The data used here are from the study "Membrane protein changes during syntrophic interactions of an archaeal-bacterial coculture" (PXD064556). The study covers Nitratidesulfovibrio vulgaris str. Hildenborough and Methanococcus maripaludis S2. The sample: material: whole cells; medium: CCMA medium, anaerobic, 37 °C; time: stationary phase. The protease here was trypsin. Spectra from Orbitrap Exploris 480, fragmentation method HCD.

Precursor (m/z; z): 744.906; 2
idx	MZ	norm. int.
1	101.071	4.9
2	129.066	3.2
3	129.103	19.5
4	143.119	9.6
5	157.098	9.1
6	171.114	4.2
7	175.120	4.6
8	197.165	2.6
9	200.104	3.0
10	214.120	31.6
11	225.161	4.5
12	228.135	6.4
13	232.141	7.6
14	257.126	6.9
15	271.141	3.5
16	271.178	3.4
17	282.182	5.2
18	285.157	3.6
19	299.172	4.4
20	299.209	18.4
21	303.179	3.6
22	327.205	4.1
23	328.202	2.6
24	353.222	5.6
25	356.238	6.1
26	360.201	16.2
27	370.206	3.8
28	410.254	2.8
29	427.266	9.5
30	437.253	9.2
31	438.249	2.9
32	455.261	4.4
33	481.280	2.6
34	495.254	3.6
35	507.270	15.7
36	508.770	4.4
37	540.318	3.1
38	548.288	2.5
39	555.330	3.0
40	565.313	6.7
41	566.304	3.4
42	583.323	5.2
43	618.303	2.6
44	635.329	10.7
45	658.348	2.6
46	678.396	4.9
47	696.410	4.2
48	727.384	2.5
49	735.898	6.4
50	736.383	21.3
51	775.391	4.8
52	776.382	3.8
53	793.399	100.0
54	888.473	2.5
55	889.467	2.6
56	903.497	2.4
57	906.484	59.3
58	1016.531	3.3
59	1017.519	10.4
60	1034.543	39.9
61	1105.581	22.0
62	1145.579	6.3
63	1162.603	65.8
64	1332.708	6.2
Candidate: GVGLGAQLGTQFGAGR - confident
Backbone bonds with an ion: 14 of 15
Protein match: Uncharacterized protein (DVU_2105, Q72A92)
Residues: 57-72
Organism: Nitratidesulfovibrio vulgaris
Precursor neutral mass: 1487.797 Da
Order not shown by the fragments: G1-V2
Explained peaks: y1 at 175.120; y2 at 232.141; y3 at 303.179; y4 at 360.201; y5 at 507.270; y6 at 635.329; y7 at 736.383; y8 at 793.399; y9 at 906.484; y10 at 1034.543; y11 at 1105.581; y12 at 1162.603; y14 at 1332.708; b2 at 157.098; b3 at 214.120; b4 at 327.205; b6 at 455.261; b7 at 583.323; b8 at 696.410; y6-17 at 618.303; y8-18 at 775.391; y9-18 at 888.473; y10-18 at 1016.531; y10-17 at 1017.519; y10-18^2+ at 508.770; y12-17 at 1145.579; y14-17^2+ at 658.348; b6-18 at 437.253; b7-18 at 565.313; b8-18 at 678.396; a2 at 129.103; a4 at 299.209; a6 at 427.266; a7 at 555.330; precursor-18^2+ at 735.898; internal GA at 129.066; internal GL-28 at 143.119; internal GL at 171.114; internal AQ at 200.104; internal GLG at 228.135; internal GAQ at 257.126; internal QLG at 299.172; imm Q at 101.071